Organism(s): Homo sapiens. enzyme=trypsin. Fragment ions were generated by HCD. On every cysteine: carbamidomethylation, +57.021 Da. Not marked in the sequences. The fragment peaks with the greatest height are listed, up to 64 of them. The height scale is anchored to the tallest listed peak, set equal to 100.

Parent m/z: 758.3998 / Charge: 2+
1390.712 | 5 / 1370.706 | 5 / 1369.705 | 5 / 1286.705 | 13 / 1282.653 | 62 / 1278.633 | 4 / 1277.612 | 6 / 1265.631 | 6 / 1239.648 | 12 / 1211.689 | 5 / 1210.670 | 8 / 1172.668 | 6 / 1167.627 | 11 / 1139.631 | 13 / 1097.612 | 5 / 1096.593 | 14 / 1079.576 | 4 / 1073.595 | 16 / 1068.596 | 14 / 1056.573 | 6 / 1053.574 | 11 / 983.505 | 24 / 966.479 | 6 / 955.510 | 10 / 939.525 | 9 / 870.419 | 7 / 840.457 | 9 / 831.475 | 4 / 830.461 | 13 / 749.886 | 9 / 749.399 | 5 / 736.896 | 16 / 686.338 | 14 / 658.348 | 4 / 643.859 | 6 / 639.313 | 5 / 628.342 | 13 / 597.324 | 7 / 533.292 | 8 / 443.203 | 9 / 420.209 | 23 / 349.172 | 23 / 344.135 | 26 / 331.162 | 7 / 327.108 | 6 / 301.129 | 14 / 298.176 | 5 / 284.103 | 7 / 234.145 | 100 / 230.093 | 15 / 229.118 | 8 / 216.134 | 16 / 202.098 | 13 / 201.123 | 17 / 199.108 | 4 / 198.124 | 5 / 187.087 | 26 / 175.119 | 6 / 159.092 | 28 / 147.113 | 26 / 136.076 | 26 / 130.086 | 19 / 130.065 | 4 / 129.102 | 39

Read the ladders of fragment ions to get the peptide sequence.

The 2+ precursor at m/z 758.3998 corresponds to a neutral mass of 1514.785 Da.

y ions read from the C-terminal end; the starting point is water plus a proton (19.018):
y1 147.113: +128.095 = K
y2 234.145: +87.032 = S
y3 349.172: +115.027 = D
y4 420.209: +71.037 = A
y5 533.292: +113.083 = L/I
y ion 830.461: +297.169 = a gap (residues unknown)
y ion 1073.595: +243.134 = perhaps D + K, or R + S (order unknown)
y ion 1172.668: +99.073 = V
y ion 1286.705: +114.037 = N
Beyond the last y ion, up to the whole peptide (MH+): 229.09 = perhaps D + N, or Q + T (order unknown)

With a proton (1.007) as the starting point, the b ladder from the N-terminus reads:
b ion 230.093: +229.086 = perhaps D + N (order unknown)
b ion 344.135: +114.042 = N
b ion 443.203: +99.068 = V
b ion 686.338: +243.135 = perhaps D + K, or R + S (order unknown)
b ion 870.419: +184.081 = perhaps P + S (order unknown)
b ion 983.505: +113.086 = L/I
b ion 1096.593: +113.088 = L/I
b ion 1167.627: +71.034 = A
b ion 1282.653: +115.026 = D
Between the last b ion and the whole peptide (MH+ - H2O): 215.13 = perhaps K + S (order unknown)

Combined: [229.086]NV[243.135][184.081]LLADSK. These steps give only the mass of each gap. I and L are not distinguished.

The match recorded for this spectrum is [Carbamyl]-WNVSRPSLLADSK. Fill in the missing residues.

229.086: [Carbamyl]-W, 229.085 by calculation
243.135: SR, 243.133 by calculation
184.081: PS, 184.085 by calculation
Its calculated mass is 1514.784 Da, and the precursor gives 1514.785.

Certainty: 0.99
Ions assigned: 129.102 -> y1-H2O; 130.086 -> y1-NH3; 147.113 -> y1; 159.092 -> immonium W; 201.123 -> internal-SL; 202.098 -> a1; 216.134 -> y2-H2O; 230.093 -> b1; 234.145 -> y2; 298.176 -> internal-PSL; 327.108 -> b2-NH3; 331.162 -> y3-H2O; 344.135 -> b2; 349.172 -> y3; 420.209 -> y4; 443.203 -> b3; 533.292 -> y5; 597.324 -> internal-PSLLAD; 643.859 -> y12(2+); 686.338 -> b5; 749.399 -> precursor-H2O(2+); 749.886 -> precursor-NH3(2+); 830.461 -> y8; 870.419 -> b7; 955.510 -> a8; 966.479 -> b8-NH3; 983.505 -> b8; 1056.573 -> y10-NH3; 1068.596 -> a9; 1073.595 -> y10; 1096.593 -> b9; 1139.631 -> a10; 1167.627 -> b10; 1172.668 -> y11; 1265.631 -> b11-NH3; 1282.653 -> b11; 1286.705 -> y12